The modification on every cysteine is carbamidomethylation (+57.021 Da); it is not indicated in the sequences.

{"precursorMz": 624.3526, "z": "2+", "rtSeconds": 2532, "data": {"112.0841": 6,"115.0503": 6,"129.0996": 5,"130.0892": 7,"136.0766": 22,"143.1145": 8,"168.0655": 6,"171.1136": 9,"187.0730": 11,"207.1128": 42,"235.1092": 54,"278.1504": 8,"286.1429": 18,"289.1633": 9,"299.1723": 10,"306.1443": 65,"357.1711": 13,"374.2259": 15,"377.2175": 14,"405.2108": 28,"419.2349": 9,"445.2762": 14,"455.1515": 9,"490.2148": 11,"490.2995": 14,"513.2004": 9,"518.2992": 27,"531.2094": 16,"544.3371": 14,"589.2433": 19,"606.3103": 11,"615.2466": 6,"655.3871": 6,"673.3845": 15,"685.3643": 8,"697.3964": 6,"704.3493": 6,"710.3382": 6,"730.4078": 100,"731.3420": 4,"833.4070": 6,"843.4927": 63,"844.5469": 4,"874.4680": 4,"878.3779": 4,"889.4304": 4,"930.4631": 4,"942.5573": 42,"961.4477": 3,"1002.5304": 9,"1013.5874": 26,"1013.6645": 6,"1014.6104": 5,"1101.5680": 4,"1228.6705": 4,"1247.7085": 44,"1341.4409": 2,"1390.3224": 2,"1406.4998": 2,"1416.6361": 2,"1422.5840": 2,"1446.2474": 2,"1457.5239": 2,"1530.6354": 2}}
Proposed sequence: AYAVLGEVAQVK, secure, 99%
PTMs: none
Molecular formula: C57H94N14O17
Explained intensity: 66%
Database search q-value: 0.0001
Observed mass: 1246.691 Da
Order taken from the database: A1-Y2, V11-K12
Peak annotations: imm(Y) = 136.0766; int. AV = 171.1136; int. GE = 187.0730; a2 = 207.1128; b2 = 235.1092; a3 = 278.1504; int. VAQ = 299.1723; b3 = 306.1443; a4 = 377.2175; b4 = 405.2108; y4 = 445.2762; a5 = 490.2995; b5 = 518.2992; y5 = 544.3371; y6-H2O = 655.3871; y6 = 673.3845; b7 = 704.3493; y7 = 730.4078; y8 = 843.4927; b9 = 874.4680; y9 = 942.5573; b10 = 1002.5304; y10 = 1013.5874

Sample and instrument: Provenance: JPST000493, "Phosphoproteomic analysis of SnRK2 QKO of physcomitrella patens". The proteins had been digested by trypsin. The mass spectrometer used for acquisition was TripleTOF 5600.